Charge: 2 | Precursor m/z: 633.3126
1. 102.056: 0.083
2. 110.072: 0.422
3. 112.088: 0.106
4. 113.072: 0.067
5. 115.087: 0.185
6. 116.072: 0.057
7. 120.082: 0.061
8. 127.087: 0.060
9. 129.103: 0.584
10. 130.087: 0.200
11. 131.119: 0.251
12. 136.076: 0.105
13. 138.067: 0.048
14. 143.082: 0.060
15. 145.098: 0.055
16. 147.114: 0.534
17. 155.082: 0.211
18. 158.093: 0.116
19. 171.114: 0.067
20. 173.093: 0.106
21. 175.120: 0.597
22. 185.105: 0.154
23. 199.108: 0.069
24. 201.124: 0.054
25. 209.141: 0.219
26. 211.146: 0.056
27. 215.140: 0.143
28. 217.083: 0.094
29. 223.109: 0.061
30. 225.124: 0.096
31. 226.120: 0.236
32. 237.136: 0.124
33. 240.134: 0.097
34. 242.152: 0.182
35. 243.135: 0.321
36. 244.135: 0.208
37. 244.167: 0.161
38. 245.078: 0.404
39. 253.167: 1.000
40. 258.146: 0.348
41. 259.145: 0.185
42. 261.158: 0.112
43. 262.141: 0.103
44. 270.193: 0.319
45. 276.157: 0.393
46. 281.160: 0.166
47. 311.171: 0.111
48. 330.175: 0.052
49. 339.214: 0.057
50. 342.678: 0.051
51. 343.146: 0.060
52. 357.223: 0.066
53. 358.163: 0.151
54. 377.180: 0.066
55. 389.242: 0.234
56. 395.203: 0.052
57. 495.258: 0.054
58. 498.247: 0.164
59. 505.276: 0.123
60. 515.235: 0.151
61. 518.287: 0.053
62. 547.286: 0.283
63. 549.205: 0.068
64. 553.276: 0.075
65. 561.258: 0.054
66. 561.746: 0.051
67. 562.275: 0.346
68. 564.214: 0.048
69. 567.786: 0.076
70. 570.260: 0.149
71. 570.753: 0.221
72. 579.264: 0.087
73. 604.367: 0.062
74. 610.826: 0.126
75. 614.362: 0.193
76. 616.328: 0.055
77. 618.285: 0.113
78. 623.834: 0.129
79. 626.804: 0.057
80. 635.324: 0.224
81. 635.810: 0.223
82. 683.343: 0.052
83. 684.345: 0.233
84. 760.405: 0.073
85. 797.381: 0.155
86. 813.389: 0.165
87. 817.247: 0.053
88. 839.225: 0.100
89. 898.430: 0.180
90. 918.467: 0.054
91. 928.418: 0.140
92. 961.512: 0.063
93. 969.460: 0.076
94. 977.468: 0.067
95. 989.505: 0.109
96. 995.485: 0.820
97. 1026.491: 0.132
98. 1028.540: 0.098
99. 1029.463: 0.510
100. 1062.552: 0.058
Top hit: AAPGATNSTSFNK
Certainty: probable
Other contenders: -
Mods: none
Molecular formula: C53H84N16O20
Theoretical neutral mass: 1264.6048 Da
Precursor mass error: +4.6 ppm
Intensity explained: 17%
Bonds covered: 9 of 12
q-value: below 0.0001
Protein: RNA-binding GTPase (CAALFM_C406210CA, A0A1D8PMJ1)
Protein positions: 251-263
Organism: Candida albicans
Residues the ladder does not order: S8-T9, S10-F11
Peak labels:
y1	147.114
y2	261.158
y4	495.258
y6	683.343
y7	797.381
y8	898.430
y9	969.460
y10	1026.491
y11++	562.275
b2	143.082
b3	240.134
y1-H2O	129.103
y1-NH3	130.087
a2	115.087
F immonium	120.082
Likely co-fragmented peptide: IRPTYESAATR (2+), giving y1 175.120, b2 270.193, y5 505.276, b6 760.405, b8 918.467, b9 989.505, y9 995.485

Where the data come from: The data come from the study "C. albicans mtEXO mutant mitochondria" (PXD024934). The sample is from Candida albicans. Sample details: material: isolated mitochondria; extract: FASP trypsin digest. Digestion was done with trypsin. Fragment spectra were generated by HCD and measured on LTQ Orbitrap Elite.